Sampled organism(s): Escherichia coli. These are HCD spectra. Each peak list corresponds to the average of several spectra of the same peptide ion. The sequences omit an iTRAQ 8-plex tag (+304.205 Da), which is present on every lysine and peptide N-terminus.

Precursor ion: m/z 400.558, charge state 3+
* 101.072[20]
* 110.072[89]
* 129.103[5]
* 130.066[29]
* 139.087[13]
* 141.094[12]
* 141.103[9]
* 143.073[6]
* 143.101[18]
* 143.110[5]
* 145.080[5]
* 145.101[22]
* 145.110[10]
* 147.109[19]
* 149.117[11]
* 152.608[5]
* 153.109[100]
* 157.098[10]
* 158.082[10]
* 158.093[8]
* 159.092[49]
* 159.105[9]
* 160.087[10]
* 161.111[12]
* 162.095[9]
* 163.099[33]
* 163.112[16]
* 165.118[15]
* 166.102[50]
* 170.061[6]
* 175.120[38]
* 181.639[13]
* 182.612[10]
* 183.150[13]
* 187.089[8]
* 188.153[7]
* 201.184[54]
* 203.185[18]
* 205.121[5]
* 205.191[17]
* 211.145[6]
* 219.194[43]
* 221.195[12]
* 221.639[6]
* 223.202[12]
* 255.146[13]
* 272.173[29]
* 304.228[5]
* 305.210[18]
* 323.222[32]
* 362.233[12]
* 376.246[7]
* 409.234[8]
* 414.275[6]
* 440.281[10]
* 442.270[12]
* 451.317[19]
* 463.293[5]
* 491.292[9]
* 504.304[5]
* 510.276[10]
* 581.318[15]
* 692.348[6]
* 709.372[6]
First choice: WQATHPR
Chance of being right: 99%
Modifications: only the fixed ones
Calculated mass: 1198.6514 Da
Intensity explained: 30%
Cleavages seen: 6 of 6
Fragment ions: imm Q (101.072), imm H (110.072), y1-NH3 (158.093), imm W (159.092), y1 (175.120), y3 2+ (205.121), y2-NH3 (255.146), y2 (272.173), cleaved tag (305.210), y3 (409.234), a1 (463.293), b1 (491.292), y4 (510.276), y5 (581.318), y6-NH3 (692.348), y6 (709.372)